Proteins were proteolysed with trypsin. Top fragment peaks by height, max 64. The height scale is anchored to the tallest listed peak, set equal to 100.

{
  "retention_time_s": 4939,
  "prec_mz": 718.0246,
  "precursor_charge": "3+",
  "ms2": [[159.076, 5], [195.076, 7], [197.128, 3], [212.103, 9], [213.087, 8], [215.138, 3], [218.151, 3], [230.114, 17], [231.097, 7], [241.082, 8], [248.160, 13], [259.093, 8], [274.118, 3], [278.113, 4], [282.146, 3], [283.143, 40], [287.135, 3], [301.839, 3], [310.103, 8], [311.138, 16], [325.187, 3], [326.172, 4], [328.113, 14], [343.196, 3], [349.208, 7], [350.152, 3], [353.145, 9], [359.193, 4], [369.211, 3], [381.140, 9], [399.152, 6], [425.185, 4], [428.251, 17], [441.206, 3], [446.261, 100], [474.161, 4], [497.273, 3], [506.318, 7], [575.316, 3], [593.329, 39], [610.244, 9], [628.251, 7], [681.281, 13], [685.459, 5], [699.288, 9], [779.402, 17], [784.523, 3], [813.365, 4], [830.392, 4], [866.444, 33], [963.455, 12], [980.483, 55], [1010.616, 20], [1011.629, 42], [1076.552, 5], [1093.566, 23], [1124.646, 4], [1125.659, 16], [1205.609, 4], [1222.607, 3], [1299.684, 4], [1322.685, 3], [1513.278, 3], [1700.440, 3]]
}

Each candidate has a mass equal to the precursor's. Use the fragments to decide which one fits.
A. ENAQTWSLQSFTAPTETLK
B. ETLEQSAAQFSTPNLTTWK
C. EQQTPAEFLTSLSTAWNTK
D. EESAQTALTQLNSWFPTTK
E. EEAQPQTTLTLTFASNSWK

Answer: D
The b and y ions that match come to 0 for A, 3 for B, 1 for C, 11 for D and 1 for E.

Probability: 0.99
Assigned peaks:
mz,ion
159.076,internal-SA
197.128,internal-LT-H2O
212.103,internal-QT-H2O
215.138,internal-LT
230.114,internal-QT
231.097,a2
241.082,b2-H2O
248.160,y2
259.093,b2
274.118,internal-SW
287.135,internal-SAQ
325.187,internal-LTQ-H2O
328.113,b3-H2O
343.196,internal-LTQ
349.208,y3
399.152,b4-H2O
428.251,y4-H2O
446.261,y4
575.316,y5-H2O
593.329,y5
628.251,b6-H2O
699.288,b7-H2O
779.402,y6
813.365,b8-NH3
830.392,b8
866.444,y7
963.455,y8-NH3
980.483,y8
1076.552,y9-NH3
1093.566,y9
1322.685,y11